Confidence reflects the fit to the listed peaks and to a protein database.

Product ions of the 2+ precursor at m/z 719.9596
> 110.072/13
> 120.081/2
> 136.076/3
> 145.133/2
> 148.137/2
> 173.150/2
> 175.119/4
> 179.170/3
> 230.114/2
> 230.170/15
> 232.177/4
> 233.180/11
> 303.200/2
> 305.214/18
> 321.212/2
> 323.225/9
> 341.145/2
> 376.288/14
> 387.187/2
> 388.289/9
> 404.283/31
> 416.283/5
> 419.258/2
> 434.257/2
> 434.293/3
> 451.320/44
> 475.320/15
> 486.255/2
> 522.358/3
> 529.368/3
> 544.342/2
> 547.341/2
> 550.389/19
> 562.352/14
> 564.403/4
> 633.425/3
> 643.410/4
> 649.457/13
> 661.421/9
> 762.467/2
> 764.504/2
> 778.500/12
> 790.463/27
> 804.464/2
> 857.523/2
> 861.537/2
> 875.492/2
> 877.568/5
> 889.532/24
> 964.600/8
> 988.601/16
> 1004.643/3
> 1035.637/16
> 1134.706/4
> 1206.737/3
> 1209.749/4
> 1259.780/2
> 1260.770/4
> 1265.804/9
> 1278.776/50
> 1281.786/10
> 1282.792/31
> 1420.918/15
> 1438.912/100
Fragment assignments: 451.320 (y1); 550.389 (y2); 649.457 (y3); 778.500 (y4); 877.568 (y5); 964.600 (y6); 1035.637 (y7); 404.283 (b1); 475.320 (b2); 562.352 (b3); 661.421 (b4); 790.463 (b5); 889.532 (b6); 988.601 (b7); 434.293 (y1-NH3); 544.342 (b3-H2O); 643.410 (b4-H2O); 376.288 (a1); 633.425 (a4); 762.467 (a5); 861.537 (a6); 1438.912 (precursor); 387.187 (int ASVE); 305.214 (cleaved tag)
Leading candidate: (tmtpro)-VASVEVVK(tmtpro)
Conf.: very strong
Mass error: -0.4 ppm; Intensity explained: 62%; Bonds covered: 7 of 7; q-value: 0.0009; Source protein: Asparagine synthetase [glutamine-hydrolyzing] (ASNS, A0A9F2QWA8); Protein positions: 196-203; Residues whose order the peaks leave open: none

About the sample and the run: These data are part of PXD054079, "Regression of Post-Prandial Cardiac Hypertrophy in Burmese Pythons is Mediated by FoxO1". Organism of origin: Python bivittatus. Proteins were digested with trypsin. The peptides were measured on Q Exactive HF-X. Fragment peaks have been charge-reduced to 1+ wherever their charge could be determined.